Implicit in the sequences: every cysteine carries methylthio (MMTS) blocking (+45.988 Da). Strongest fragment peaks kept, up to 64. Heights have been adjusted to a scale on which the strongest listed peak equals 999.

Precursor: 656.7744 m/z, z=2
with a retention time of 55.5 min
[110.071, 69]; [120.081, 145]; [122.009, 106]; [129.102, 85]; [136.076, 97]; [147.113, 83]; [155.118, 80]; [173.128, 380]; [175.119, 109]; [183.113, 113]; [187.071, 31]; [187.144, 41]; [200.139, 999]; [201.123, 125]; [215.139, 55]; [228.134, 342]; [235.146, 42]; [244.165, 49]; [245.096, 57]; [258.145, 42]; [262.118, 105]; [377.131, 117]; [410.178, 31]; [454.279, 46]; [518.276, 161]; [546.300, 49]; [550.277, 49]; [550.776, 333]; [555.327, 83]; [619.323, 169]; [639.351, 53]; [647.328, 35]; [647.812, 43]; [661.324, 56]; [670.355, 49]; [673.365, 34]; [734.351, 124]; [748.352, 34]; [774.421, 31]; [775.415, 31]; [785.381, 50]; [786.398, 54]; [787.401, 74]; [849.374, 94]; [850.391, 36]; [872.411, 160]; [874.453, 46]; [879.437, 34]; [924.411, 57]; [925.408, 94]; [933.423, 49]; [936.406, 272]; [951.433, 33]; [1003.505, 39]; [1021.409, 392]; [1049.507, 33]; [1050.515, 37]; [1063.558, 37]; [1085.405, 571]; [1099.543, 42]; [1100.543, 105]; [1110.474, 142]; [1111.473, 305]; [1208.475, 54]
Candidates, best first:
1. NLCSDDTPM(+15.99)VR, almost certain
Mods: oxidation on M9
Chemical formula: C50H85N15O20S3
Theoretical neutral mass: 1311.5257 Da
Error: +6.5 ppm
Matched intensity: 50%
Backbone bonds with an ion: 7 of 10
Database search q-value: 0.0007
Protein: Protein phosphatase 2 scaffold subunit A alpha (Ppp2r1a, A0ABK0M661)
Neutral mass: 1311.534 Da
Residues whose order the peaks leave open: N1-L2, P8-V10
Matched peaks:
  175.119 y_1
  518.276 y_4
  619.323 y_5
  734.351 y_6
  849.374 y_7
  936.406 y_8
  1085.405 y_9
  228.134 b_2
  377.131 b_3
  454.279 y_4-CH4SO
  555.327 y_5-CH4SO
  670.355 y_6-CH4SO
  785.381 y_7-CH4SO
  872.411 y_8-CH4SO
  1021.409 y_9-CH4SO
  200.139 a_2

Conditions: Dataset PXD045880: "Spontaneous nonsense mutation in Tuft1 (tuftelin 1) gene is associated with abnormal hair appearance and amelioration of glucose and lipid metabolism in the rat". This one is from Rattus norvegicus. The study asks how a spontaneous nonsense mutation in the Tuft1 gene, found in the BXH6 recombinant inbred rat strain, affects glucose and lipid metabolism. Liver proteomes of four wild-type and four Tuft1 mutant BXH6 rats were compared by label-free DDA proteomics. Recorded for this sample: strain: BXH6 recombinant inbred; material: liver; genotype: Tuft1 nonsense mutant. The digest was prepared with trypsin. The measurements used Orbitrap Exploris 480 as the mass spectrometer and HCD for fragmentation.